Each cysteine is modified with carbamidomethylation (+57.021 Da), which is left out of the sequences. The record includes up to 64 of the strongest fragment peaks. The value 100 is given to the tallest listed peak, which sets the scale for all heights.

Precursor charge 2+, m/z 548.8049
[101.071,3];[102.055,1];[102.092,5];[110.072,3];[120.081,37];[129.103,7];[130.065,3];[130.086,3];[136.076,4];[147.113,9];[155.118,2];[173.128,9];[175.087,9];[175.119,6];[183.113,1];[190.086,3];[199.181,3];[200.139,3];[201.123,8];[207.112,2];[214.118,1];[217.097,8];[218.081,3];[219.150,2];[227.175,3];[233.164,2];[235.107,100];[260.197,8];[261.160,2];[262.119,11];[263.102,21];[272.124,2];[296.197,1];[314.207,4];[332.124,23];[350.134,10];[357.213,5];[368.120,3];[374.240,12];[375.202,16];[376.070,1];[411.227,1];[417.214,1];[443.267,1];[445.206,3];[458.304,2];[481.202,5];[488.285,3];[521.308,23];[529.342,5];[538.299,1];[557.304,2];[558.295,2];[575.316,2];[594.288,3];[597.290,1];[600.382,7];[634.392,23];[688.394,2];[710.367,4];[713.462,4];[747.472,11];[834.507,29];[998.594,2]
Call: DFSLIFNIK - very strong, 99%
Mods: none
Elemental formula: C53H81N11O14
Precursor mass error: -1.1 ppm
Share of listed intensity explained: 78%
Bonds covered: 7 of 8
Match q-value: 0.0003
Precursor neutral mass: 1095.595 Da
Fragment matches:
147.113,y1
260.197,y2
374.240,y3
521.308,y4
261.160,y4 2+
634.392,y5
747.472,y6
834.507,y7
263.102,b2
350.134,b3
129.103,y1-H2O
130.086,y1-NH3
357.213,y3-NH3
332.124,b3-H2O
445.206,b4-H2O
558.295,b5-H2O
235.107,a2
173.128,int(SL-CO)
183.113,int(SL-H2O)
199.181,int(LI-CO)
201.123,int(SL)
227.175,int(LI)
262.119,int(FN)
296.197,int(SLI-H2O)
314.207,int(SLI)
375.202,int(IFN)
488.285,int(LIFN)
120.081,imm(F)

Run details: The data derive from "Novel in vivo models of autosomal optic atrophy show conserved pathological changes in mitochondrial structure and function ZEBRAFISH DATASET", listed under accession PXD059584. organism=Danio rerio. The study tests how loss of Opa1, the gene behind autosomal optic atrophy, affects mitochondrial proteins in vivo, using zebrafish opa1 crispant larvae. Heads of opa1 crispant and buffer-injected control larvae at about 123 hours post fertilisation were compared by label-free proteomics. The sample: material: larval heads. Enzymatic digestion was performed using trypsin. The data come from Q Exactive. Multiply charged fragments may be listed at their singly charged m/z, since the data were charge-deconvoluted.